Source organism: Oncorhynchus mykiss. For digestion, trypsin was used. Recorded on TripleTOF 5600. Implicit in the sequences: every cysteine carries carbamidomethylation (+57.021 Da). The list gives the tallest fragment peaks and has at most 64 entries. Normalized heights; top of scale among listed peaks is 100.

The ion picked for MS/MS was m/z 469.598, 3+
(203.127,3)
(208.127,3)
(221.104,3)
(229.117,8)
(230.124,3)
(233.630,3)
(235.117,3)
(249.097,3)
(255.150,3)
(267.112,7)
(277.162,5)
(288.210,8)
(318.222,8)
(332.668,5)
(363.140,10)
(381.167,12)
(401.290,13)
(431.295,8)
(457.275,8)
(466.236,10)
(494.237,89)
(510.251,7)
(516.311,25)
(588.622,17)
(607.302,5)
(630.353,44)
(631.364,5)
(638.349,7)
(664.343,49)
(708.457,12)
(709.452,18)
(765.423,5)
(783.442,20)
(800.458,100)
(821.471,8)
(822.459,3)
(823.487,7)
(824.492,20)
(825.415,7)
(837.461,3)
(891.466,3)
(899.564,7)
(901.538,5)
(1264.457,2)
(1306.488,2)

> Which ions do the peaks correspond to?
y7 800.458; b4 494.237; b6 664.343; y5 630.353; y4 516.311; y7-17 783.442; y3 401.290; b3-18 363.140; a4 466.236; y8(2+) 457.275; int. DI 229.117; b2 267.112; b6(2+) 332.668; b2-18 249.097; b8 891.466

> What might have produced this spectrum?
HENIIGINDILR
Estimated confidence: confident
Could also be: none

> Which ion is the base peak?
The peak at m/z 800.458 is y7: the last 7 residues (GINDILR), charge 1+.

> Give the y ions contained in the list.
y3, y4, y5, y7 and y8.

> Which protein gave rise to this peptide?
Mitogen-activated protein kinase (LOC110539092, A0A8C7QN02), residues 124 to 135 (other genes whose proteins hold it: 10).

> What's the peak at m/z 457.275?
m/z 457.275 represents y8(2+), namely the last 8 residues (IGINDILR), charge 2+.